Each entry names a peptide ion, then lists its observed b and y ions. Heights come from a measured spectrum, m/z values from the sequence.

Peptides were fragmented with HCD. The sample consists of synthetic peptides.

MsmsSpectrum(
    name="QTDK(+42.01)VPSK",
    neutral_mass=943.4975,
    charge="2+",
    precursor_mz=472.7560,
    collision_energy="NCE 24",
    peaks=[(147.11,100,"y1"),(230.11,40,"b2"),(234.14,60,"y2"),(331.20,999,"y3"),(345.14,90,"b3"),(358.20,50,"y6²⁺"),(408.73,20,"y7²⁺"),(430.27,250,"y4"),(515.25,10,"b4"),(600.37,70,"y5"),(614.31,20,"b5"),(715.40,180,"y6"),(816.45,80,"y7")]
)

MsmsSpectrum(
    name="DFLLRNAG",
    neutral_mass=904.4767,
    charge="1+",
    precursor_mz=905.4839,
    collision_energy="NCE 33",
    peaks=[(261.12,30,"y3"),(263.10,380,"b2"),(376.19,450,"b3"),(417.22,80,"y4"),(489.27,60,"b4"),(643.39,40,"y6"),(645.37,210,"b5"),(759.41,70,"b6"),(790.46,999,"y7"),(830.45,40,"b7")]
)

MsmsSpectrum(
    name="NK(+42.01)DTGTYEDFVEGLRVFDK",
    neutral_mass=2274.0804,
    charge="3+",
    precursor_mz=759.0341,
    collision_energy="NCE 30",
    peaks=[(147.11,300,"y1"),(262.14,80,"y2"),(285.16,839,"b2"),(400.18,170,"b3"),(409.21,80,"y3"),(501.23,70,"b4"),(662.85,80,"y11²⁺"),(664.38,70,"y5"),(727.37,190,"y12²⁺"),(808.90,320,"y13²⁺"),(834.48,240,"y7"),(859.43,70,"y14²⁺"),(887.94,430,"y15²⁺"),(938.46,519,"y16²⁺"),(963.53,270,"y8"),(995.97,999,"y17²⁺"),(1062.59,170,"y9"),(1209.66,170,"y10"),(1324.69,70,"y11"),(1453.73,60,"y12")]
)

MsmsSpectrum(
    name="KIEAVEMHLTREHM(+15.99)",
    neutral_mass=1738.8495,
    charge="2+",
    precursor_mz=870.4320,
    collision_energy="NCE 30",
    peaks=[(166.05,539,"y1"),(242.19,110,"b2"),(303.11,250,"y2"),(371.23,240,"b3"),(432.15,80,"y3"),(442.27,190,"b4"),(541.33,350,"b5"),(588.26,140,"y4"),(649.80,90,"y10²⁺"),(670.38,180,"b6"),(685.32,200,"y11²⁺"),(689.30,360,"y5"),(719.38,110,"b12²⁺"),(749.84,699,"y12²⁺"),(787.91,999,"b13²⁺"),(801.42,150,"b7"),(802.39,330,"y6"),(806.38,480,"y13²⁺"),(938.48,220,"b8"),(939.45,669,"y7"),(1051.56,230,"b9"),(1070.49,340,"y8"),(1152.61,90,"b10"),(1199.53,450,"y9"),(1298.60,140,"y10"),(1369.64,90,"y11"),(1437.75,100,"b12")]
)

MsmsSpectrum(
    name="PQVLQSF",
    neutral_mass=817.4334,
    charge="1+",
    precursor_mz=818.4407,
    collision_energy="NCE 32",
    peaks=[(166.09,60,"y1"),(226.12,999,"b2"),(325.19,889,"b3"),(381.18,50,"y3"),(438.27,260,"b4"),(494.26,20,"y4"),(566.33,90,"b5"),(653.36,30,"b6")]
)

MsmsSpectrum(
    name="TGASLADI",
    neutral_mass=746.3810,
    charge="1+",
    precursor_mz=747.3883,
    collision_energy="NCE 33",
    peaks=[(159.08,762,"b2"),(230.11,863,"b3"),(247.13,508,"y2"),(317.15,999,"b4"),(318.17,169,"y3"),(430.23,626,"b5"),(501.27,254,"b6"),(616.29,390,"b7")]
)

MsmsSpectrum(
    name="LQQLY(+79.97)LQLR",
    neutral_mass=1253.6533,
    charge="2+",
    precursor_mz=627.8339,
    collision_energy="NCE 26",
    peaks=[(175.12,120,"y1"),(242.15,999,"b2"),(288.20,110,"y2"),(370.21,340,"b3"),(416.26,130,"y3"),(443.23,70,"y6²⁺"),(483.29,80,"b4"),(507.26,350,"y7²⁺"),(529.35,250,"y4"),(571.29,210,"y8²⁺"),(726.32,60,"b5"),(772.38,559,"y5"),(839.41,20,"b6"),(885.46,689,"y6"),(967.46,20,"b7"),(1013.52,490,"y7"),(1080.55,20,"b8")]
)

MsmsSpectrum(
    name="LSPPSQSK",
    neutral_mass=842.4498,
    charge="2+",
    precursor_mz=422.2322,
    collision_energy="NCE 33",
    peaks=[(147.11,40,"y1"),(201.12,160,"b2"),(234.14,40,"y2"),(273.65,140,"y5²⁺"),(322.17,959,"y6²⁺"),(362.20,40,"y3"),(449.24,130,"y4"),(546.29,999,"y5"),(643.34,729,"y6"),(730.37,80,"y7")]
)

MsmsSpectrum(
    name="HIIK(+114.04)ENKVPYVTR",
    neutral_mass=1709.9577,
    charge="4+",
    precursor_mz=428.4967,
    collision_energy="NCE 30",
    peaks=[(175.12,200,"y1"),(188.12,20,"y3²⁺"),(251.15,370,"b2"),(276.17,569,"y2"),(303.69,10,"b4²⁺"),(318.18,340,"y5²⁺"),(359.55,10,"b8³⁺"),(364.23,110,"b3"),(368.21,30,"b5²⁺"),(375.24,989,"y3"),(391.90,50,"b9³⁺"),(425.23,10,"b6²⁺"),(488.78,10,"y8²⁺"),(489.28,160,"b7²⁺"),(538.30,559,"y4"),(538.81,420,"b8²⁺"),(553.30,20,"y9²⁺"),(587.34,50,"b9²⁺"),(635.35,999,"y5"),(668.87,40,"b10²⁺"),(734.42,50,"y6"),(735.41,60,"b5"),(849.46,50,"b6"),(977.55,10,"b7"),(1076.62,10,"b8")]
)